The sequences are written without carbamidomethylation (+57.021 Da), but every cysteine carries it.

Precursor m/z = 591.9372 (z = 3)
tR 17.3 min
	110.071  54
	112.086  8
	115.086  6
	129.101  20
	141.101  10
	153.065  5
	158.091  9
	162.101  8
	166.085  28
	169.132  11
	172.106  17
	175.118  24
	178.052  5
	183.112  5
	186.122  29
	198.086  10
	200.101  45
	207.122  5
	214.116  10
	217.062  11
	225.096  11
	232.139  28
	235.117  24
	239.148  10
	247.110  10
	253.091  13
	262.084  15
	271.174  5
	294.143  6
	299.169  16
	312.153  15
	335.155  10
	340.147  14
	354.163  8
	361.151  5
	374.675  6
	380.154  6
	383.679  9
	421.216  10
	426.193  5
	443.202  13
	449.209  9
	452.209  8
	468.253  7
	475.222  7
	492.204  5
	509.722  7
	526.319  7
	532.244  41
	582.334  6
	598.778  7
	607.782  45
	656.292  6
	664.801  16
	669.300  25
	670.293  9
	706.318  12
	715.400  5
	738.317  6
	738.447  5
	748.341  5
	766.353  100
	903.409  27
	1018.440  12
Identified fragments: {"110.071": "H immonium", "112.086": "R-17 immonium", "158.091": "y1-17", "172.106": "a2", "175.118": "y1", "200.101": "b2", "207.122": "int HP-28", "225.096": "int DH-28", "232.139": "y2", "235.117": "int HP", "247.110": "int VM(+15.99)", "253.091": "int DH", "262.084": "int M(+15.99)N", "271.174": "a3", "299.169": "b3", "312.153": "int PVD", "335.155": "y7(2+)", "361.151": "int VM(+15.99)N", "374.675": "y8-18(2+)", "383.679": "y8(2+)", "426.193": "int NPVD", "443.202": "y9-18(2+)", "449.209": "int PVDH", "452.209": "y9(2+)", "475.222": "y5", "509.722": "y10(2+)", "532.244": "y6", "598.778": "y12-18(2+)", "607.782": "y12(2+)", "656.292": "y13-17(2+)", "664.801": "y13(2+)", "669.300": "y7", "670.293": "b13-17(2+)", "706.318": "y14-64(2+)", "738.317": "y14(2+)", "748.341": "y8-18", "766.353": "y8", "903.409": "y9", "1018.440": "y10"}
Possible sequences:
  (+43.01)-GVVM(+15.99)NPVDHPHGGGEGR	0.90
PTMs: carbamylation on the N-terminus and oxidation on M4 | Theoretical neutral mass: 1772.8013 Da | Mass error: -6.5 ppm | Matched intensity: 74% | Backbone bonds with an ion: 12 of 16 | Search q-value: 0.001 | Species: Streptomyces coelicolor | Neutral mass: 1772.790 Da

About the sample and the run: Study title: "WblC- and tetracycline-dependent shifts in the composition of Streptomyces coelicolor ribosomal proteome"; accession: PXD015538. Sample from Streptomyces coelicolor A3(2). YEME cultures treated with 0.25 µg/ml tetracycline for 2 h; 70S ribosomes purified by sucrose gradient, urea denatured, reduced, alkylated, trypsin digested, C18 cleaned; nanoLC C18 100 min gradient, Q Exactive HCD, label-free quantification in MaxQuant. Sample conditions: strain: A3(2); material: 70S ribosome fraction; genotype: wblC deletion mutant; treatment: tetracycline; dose: 0.25 µg/ml; time: 2 h. Enzyme used for proteolysis: trypsin. The instrument was Q Exactive, and the fragmentation method was HCD.